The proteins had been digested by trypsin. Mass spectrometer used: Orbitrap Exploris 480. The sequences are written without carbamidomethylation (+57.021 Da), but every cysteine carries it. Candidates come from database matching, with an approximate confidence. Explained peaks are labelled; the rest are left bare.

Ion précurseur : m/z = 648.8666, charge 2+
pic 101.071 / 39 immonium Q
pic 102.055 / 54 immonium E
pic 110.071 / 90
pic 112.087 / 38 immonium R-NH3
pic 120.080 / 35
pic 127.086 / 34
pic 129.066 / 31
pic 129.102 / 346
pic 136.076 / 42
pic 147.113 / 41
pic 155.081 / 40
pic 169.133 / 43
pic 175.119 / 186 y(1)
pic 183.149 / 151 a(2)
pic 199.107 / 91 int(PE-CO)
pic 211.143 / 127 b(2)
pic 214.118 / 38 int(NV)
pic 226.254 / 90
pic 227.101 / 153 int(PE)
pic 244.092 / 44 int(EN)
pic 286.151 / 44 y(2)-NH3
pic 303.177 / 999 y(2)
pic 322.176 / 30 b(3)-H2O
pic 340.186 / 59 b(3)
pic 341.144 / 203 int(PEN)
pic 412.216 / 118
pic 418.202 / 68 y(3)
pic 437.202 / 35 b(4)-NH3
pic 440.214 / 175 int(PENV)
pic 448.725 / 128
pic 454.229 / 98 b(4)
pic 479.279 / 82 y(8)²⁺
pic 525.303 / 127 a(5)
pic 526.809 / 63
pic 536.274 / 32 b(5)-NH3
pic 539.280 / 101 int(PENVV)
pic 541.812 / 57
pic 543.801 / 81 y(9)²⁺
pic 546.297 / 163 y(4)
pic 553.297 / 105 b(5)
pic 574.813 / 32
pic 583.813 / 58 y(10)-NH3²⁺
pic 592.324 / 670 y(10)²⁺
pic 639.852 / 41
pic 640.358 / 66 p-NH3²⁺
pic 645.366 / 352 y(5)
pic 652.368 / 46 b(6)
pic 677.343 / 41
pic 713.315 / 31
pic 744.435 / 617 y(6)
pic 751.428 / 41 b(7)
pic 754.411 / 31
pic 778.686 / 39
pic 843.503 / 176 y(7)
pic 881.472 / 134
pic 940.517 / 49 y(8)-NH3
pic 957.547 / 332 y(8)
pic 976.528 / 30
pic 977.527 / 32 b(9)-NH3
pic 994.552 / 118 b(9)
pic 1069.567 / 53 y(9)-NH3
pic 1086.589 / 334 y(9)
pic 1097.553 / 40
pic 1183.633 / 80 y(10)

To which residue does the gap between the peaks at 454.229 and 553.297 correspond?
Spacing 99.068 -> valine (V), residue mass 99.068.

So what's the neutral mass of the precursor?
1295.719 Da [(m/z − 1.00728) × 2].

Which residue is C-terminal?
It is arginine (R).

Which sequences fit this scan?
LPENVVVKDQR (confident)